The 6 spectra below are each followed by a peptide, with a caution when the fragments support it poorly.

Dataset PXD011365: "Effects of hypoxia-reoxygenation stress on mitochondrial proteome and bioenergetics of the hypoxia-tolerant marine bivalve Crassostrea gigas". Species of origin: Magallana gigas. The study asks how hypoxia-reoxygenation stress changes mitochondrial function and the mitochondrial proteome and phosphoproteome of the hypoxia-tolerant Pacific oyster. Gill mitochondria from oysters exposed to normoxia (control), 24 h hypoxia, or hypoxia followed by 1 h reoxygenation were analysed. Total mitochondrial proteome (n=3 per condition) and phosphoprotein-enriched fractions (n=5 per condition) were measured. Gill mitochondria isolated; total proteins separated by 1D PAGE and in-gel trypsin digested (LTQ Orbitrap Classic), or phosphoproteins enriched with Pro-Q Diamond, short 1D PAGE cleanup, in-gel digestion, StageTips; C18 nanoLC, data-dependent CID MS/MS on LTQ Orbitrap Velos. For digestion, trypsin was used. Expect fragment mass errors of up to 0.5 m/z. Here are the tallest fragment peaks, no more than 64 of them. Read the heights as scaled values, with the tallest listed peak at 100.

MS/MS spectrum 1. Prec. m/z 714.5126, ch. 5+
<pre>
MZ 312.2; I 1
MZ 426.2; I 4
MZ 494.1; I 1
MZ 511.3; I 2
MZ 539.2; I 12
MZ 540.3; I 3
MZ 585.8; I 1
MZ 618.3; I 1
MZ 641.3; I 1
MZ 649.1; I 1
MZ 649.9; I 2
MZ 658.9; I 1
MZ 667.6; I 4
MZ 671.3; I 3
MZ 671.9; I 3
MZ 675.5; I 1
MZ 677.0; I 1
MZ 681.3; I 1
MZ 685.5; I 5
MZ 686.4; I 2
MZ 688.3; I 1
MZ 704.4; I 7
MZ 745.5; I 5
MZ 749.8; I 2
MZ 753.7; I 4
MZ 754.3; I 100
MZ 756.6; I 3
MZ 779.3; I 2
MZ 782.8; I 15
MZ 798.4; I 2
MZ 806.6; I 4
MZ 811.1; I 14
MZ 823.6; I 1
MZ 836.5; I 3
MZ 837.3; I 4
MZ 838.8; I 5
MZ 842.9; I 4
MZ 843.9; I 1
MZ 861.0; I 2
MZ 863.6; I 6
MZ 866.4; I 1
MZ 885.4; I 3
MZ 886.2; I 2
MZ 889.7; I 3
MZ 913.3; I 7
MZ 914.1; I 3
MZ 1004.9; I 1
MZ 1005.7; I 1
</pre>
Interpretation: no confident match

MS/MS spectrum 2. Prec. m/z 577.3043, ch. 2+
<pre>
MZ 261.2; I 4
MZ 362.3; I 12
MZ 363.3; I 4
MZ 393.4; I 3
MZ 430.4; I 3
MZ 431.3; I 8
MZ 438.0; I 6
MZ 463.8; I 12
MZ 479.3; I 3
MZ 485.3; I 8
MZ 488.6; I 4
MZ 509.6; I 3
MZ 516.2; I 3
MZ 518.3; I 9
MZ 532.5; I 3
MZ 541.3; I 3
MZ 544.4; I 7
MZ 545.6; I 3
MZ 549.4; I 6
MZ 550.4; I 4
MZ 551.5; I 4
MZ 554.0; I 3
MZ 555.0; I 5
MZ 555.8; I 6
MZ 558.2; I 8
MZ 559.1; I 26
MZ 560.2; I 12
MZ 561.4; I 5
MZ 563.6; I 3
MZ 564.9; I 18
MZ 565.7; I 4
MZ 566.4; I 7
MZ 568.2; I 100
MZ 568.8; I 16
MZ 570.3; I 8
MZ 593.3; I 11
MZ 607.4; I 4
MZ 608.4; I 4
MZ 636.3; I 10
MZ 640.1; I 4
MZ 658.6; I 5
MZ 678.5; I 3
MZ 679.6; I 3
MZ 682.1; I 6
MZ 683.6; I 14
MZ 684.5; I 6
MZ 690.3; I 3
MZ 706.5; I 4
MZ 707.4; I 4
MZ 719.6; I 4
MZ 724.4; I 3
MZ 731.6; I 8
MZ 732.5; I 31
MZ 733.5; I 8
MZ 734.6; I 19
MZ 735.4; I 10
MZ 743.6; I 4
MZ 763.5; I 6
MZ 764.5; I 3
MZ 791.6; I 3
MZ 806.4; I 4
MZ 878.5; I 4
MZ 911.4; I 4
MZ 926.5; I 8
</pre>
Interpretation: QVYGLNFANK
Probability: 0.85
Other candidates: none close
Fragment ions:
<pre>
MZ 261.2; I 4; ann y2
MZ 362.3; I 12; ann ?
MZ 363.3; I 4; ann ?
MZ 393.4; I 3; ann ?
MZ 430.4; I 3; ann ?
MZ 431.3; I 8; ann b4-NH3
MZ 438.0; I 6; ann ?
MZ 463.8; I 12; ann y8 2+
MZ 479.3; I 3; ann y4
MZ 485.3; I 8; ann ?
MZ 488.6; I 4; ann ?
MZ 509.6; I 3; ann ?
MZ 516.2; I 3; ann ?
MZ 518.3; I 9; ann ?
MZ 532.5; I 3; ann ?
MZ 541.3; I 3; ann ?
MZ 544.4; I 7; ann b5-NH3
MZ 545.6; I 3; ann ?
MZ 549.4; I 6; ann ?
MZ 550.4; I 4; ann ?
MZ 551.5; I 4; ann ?
MZ 554.0; I 3; ann ?
MZ 555.0; I 5; ann ?
MZ 555.8; I 6; ann ?
MZ 558.2; I 8; ann ?
MZ 559.1; I 26; ann ?
MZ 560.2; I 12; ann ?
MZ 561.4; I 5; ann ?
MZ 563.6; I 3; ann ?
MZ 564.9; I 18; ann ?
MZ 565.7; I 4; ann ?
MZ 566.4; I 7; ann ?
MZ 568.2; I 100; ann precursor-H2O 2+
MZ 568.8; I 16; ann ?
MZ 570.3; I 8; ann ?
MZ 593.3; I 11; ann y5
MZ 607.4; I 4; ann ?
MZ 608.4; I 4; ann ?
MZ 636.3; I 10; ann ?
MZ 640.1; I 4; ann ?
MZ 658.6; I 5; ann ?
MZ 678.5; I 3; ann ?
MZ 679.6; I 3; ann ?
MZ 682.1; I 6; ann ?
MZ 683.6; I 14; ann ?
MZ 684.5; I 6; ann ?
MZ 690.3; I 3; ann ?
MZ 706.5; I 4; ann y6
MZ 707.4; I 4; ann ?
MZ 719.6; I 4; ann ?
MZ 724.4; I 3; ann ?
MZ 731.6; I 8; ann ?
MZ 732.5; I 31; ann ?
MZ 733.5; I 8; ann ?
MZ 734.6; I 19; ann ?
MZ 735.4; I 10; ann ?
MZ 743.6; I 4; ann ?
MZ 763.5; I 6; ann y7
MZ 764.5; I 3; ann y7 13C
MZ 791.6; I 3; ann ?
MZ 806.4; I 4; ann ?
MZ 878.5; I 4; ann ?
MZ 911.4; I 4; ann ?
MZ 926.5; I 8; ann y8
</pre>

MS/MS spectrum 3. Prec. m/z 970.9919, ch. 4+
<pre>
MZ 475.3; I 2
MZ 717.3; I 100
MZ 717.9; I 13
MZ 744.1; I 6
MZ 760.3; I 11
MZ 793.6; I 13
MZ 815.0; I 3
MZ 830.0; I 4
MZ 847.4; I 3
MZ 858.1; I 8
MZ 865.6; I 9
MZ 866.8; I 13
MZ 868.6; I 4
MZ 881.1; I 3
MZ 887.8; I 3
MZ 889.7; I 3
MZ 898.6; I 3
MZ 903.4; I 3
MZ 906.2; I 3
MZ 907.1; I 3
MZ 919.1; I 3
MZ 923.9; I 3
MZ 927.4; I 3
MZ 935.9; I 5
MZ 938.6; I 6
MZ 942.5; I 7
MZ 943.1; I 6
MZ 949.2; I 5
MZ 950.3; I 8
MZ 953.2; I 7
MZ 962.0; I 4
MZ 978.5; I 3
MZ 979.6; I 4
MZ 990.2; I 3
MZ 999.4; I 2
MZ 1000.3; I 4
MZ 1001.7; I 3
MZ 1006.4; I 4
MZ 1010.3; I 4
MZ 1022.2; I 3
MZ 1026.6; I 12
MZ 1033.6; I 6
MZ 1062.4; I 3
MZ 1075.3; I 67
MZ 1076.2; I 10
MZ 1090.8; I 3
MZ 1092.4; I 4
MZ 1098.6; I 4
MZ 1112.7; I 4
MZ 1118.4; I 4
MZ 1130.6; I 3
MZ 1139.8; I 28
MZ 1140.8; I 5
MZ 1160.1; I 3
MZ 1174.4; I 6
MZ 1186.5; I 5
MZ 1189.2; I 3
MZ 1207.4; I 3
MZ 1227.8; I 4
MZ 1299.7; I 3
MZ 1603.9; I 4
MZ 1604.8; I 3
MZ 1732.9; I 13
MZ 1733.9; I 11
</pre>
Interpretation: not identified

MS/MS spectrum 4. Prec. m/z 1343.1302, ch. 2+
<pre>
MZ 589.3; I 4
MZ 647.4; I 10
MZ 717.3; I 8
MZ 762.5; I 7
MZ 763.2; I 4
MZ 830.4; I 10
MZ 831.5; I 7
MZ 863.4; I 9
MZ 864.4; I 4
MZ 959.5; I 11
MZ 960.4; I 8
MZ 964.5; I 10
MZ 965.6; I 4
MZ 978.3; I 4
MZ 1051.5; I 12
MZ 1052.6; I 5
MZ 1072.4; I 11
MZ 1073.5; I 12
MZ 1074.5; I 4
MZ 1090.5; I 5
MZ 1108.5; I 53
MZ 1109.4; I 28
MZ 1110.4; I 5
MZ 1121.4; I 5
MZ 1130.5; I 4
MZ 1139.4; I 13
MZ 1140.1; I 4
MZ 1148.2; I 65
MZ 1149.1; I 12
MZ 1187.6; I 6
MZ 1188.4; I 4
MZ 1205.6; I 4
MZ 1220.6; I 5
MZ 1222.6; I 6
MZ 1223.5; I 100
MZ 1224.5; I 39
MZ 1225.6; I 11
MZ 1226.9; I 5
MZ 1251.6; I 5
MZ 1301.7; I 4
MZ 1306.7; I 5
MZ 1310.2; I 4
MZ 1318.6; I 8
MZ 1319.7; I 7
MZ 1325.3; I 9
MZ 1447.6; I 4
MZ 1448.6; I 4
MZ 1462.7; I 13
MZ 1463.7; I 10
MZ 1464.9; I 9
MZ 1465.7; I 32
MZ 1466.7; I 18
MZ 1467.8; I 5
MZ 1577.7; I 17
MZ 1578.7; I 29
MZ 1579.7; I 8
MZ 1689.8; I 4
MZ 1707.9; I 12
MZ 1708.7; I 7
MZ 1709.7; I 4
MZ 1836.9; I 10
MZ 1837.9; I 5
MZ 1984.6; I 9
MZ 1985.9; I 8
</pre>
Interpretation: unknown

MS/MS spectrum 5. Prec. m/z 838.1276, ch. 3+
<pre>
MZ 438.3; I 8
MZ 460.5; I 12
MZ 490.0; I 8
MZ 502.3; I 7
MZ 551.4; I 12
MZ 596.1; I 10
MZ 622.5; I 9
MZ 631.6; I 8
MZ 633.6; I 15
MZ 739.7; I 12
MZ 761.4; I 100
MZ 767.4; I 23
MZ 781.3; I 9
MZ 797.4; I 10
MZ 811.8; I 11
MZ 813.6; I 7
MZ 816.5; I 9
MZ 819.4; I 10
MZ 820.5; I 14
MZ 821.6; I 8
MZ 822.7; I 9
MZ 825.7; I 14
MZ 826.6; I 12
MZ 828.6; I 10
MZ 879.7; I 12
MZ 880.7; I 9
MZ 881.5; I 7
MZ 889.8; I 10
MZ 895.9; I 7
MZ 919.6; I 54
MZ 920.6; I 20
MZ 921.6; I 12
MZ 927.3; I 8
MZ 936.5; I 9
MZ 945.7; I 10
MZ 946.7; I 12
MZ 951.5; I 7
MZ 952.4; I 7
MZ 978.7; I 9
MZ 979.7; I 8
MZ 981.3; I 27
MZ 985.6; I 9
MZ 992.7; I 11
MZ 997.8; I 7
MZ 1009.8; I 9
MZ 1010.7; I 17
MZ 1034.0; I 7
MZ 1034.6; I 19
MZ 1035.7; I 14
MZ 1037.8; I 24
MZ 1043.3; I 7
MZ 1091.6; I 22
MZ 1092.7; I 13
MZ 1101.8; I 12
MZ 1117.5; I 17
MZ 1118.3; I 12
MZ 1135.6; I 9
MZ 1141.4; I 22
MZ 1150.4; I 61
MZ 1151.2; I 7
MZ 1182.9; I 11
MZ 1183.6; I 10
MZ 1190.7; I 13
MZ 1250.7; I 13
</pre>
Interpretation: no peptide assigned

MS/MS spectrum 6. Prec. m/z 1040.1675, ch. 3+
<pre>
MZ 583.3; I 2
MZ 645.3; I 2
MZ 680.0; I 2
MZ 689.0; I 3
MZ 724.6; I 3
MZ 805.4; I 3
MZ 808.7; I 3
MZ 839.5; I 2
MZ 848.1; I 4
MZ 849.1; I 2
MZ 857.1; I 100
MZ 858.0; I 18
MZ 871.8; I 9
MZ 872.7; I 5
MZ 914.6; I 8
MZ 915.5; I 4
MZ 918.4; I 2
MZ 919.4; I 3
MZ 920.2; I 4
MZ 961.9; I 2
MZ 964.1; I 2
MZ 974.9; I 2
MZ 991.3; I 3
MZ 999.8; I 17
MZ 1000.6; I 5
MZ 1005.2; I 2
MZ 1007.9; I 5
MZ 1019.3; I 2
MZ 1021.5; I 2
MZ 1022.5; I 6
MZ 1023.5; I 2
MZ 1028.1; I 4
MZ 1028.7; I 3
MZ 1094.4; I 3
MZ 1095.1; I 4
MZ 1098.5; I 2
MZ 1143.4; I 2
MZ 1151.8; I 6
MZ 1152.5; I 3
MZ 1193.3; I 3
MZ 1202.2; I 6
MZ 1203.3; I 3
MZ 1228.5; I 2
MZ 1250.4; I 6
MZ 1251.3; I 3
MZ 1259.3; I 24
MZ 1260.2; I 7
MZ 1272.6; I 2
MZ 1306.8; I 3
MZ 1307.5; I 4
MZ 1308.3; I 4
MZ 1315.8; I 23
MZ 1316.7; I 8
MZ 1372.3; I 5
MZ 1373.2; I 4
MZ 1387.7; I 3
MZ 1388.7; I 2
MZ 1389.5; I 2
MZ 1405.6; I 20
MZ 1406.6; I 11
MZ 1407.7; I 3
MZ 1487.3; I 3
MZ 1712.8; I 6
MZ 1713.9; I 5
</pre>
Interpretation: no reliable match